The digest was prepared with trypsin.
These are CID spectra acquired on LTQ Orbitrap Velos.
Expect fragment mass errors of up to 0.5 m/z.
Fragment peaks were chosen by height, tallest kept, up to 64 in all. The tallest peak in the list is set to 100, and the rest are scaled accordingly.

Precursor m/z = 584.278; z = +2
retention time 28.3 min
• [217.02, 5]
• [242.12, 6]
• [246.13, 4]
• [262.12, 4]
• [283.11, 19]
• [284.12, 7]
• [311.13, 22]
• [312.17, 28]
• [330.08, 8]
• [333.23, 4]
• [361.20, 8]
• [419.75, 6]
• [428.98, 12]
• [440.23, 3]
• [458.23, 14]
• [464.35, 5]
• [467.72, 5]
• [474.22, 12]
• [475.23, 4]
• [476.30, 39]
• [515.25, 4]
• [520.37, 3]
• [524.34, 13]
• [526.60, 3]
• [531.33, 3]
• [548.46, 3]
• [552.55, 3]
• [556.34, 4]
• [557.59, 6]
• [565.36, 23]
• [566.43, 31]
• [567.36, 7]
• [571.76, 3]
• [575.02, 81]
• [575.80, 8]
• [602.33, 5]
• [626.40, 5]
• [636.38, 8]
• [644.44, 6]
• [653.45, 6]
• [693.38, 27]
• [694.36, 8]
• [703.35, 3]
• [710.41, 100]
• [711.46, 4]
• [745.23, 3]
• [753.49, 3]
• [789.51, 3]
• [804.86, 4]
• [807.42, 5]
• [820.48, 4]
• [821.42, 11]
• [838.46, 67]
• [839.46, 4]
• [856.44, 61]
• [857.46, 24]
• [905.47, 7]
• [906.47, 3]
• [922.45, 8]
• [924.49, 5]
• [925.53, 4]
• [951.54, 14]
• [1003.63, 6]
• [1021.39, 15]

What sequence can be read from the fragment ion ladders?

The precursor ion at m/z 584.278 carries charge 2+, so its neutral mass is 1166.541 Da.

Reading from the C-terminal end, the y series starts at water plus a proton (19.018):
y2 246.13: +227.11 = a gap (could be A + R, or K/Q + V, or L/I + N, in either order)
y3 361.20: +115.07 = D
y4 524.34: +163.14 = Y
y5 653.45: +129.11 = E
y6 710.41: +56.96 = G
y7 838.46: +128.05 = K/Q
y8 951.54: +113.08 = L/I
Beyond the last y ion, up to the whole peptide (MH+): 216.01 = a gap (could be C + L/I, or D + T, or E + S, in either order)

b fragments, read from the N-terminus, starting with one proton (1.007):
b? 458.23: +457.22 = a stretch of undetermined residues
b? 515.25: +57.02 = G
b? 644.44: +129.19 = E
b? 807.42: +162.98 = Y
b? 922.45: +115.03 = D
b? 1021.39: +98.94 = V
Spacing between the final b ion and MH+ minus water: 128.15 = K/Q

Together the steps give <gap 216.01>L(K/Q)GEYDV(K/Q), with each open stretch written as its mass. Mass does not tell L from I, so L stands for either.

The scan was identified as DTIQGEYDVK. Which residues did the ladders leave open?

The gap of 216.01 is DT, calculated 216.075.
The peptide's calculated mass is 1166.546 Da.

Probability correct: 99%
Fragment matches: y2 246.13, y3 361.20, y4 524.34, y5 653.45, y6 710.41, y7 838.46, y7++ 419.75, y8 951.54, y8++ 476.30, b4 458.23, b5 515.25, b6 644.44, b7 807.42, b8 922.45, b9 1021.39, y5-NH3 636.38, y6-NH3 693.38, y7-H2O 820.48, y7-NH3 821.42, b3-H2O 312.17, b4-H2O 440.23, b6-H2O 626.40, b8-NH3 905.47, p-H2O++ 575.02, y6-NH3 isotope 694.36, y6 isotope 711.46, y7 isotope 839.46, b8-NH3 isotope 906.47